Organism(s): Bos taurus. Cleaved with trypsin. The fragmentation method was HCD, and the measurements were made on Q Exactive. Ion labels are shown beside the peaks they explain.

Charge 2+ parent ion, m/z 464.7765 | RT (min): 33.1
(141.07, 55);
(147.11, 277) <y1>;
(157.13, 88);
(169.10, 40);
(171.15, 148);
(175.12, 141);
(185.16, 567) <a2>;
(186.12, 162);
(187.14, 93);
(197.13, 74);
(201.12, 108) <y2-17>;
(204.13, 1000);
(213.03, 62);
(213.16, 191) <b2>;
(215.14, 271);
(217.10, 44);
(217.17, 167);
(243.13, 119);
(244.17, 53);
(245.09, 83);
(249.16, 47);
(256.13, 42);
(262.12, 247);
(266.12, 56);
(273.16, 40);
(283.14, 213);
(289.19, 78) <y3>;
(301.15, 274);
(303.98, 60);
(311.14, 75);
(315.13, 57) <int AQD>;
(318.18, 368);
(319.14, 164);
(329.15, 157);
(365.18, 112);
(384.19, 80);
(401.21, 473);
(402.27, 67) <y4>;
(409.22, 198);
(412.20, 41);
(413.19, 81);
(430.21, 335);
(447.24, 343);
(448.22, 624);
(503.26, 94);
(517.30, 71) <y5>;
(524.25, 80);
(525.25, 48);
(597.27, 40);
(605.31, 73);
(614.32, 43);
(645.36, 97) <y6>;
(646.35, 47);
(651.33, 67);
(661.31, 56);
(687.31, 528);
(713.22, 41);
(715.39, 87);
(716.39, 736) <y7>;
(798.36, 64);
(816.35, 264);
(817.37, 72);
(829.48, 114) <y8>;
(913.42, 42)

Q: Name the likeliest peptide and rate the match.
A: VLAQDIAAK
Match confidence: 99%
Probable second peptide in the scan: LEYDAYR/2 at m/z 465.22, with y1 175.12, b2 243.13, y3 409.22, y4 524.25, y5 687.31, y6 816.35